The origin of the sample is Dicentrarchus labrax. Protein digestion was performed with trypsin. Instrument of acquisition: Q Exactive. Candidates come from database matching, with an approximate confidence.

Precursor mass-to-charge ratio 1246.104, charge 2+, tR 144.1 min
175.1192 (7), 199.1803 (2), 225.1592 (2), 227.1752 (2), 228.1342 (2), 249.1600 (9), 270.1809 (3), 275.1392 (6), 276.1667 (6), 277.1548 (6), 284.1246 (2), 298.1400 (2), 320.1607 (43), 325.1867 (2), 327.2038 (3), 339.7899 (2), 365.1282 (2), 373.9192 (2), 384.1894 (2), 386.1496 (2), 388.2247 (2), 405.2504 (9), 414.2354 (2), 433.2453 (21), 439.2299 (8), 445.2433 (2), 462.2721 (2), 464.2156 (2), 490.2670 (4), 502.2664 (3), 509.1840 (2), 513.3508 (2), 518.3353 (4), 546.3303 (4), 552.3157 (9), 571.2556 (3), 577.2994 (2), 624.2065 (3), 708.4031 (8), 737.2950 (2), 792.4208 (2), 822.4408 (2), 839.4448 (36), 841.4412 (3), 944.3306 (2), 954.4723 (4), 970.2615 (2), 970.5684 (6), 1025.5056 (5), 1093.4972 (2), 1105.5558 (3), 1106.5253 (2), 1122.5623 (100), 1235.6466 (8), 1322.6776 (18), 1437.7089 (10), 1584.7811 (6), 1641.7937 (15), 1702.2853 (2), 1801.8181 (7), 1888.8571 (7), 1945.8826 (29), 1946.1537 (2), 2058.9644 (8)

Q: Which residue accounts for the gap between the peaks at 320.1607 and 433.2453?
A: The residue mass of leucine or isoleucine (L/I) is 113.0841, which matches the gap of 113.0846.

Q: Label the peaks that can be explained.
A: 175.1192 -> y1 +R, 276.1667 -> y2 +T, 439.2299 -> y3 +Y, 552.3157 -> y4 +L, 708.4031 -> y6 +GV, 839.4448 -> y7 +M, 954.4723 -> y8 +D, 1025.5056 -> y9 +A, 1122.5623 -> y10 +P, 1235.6466 -> y11 +I, 1322.6776 -> y12 +S, 1437.7089 -> y13 +D, 1584.7811 -> y14 +F, 1641.7937 -> y15 +G, 1801.8181 -> y16 +C[Carbamidomethyl], 1888.8571 -> y17 +S, 1945.8826 -> y18 +G, 2058.9644 -> y19 +I, 320.1607 -> b3 +GVY, 433.2453 -> b4 +I, 546.3303 -> b5 +I, 405.2504 -> a4, 518.3353 -> a5, 199.1803 -> internal II-CO, 227.1752 -> internal II, 249.1600 -> internal YI-CO, 270.1809 -> internal GVL, 277.1548 -> internal YI, 284.1246 -> internal PAD, 365.1282 -> internal C[Carbamidomethyl]GF, 571.2556 -> internal PADMGV

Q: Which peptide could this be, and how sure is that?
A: GVYIIGSC[Carbamidomethyl]GFDSIPADMGVLYTR - 99%

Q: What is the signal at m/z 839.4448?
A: m/z 839.4448: y7, the last 7 residues (MGVLYTR), charge 1+.

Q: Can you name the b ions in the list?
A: b3, b4 and b5.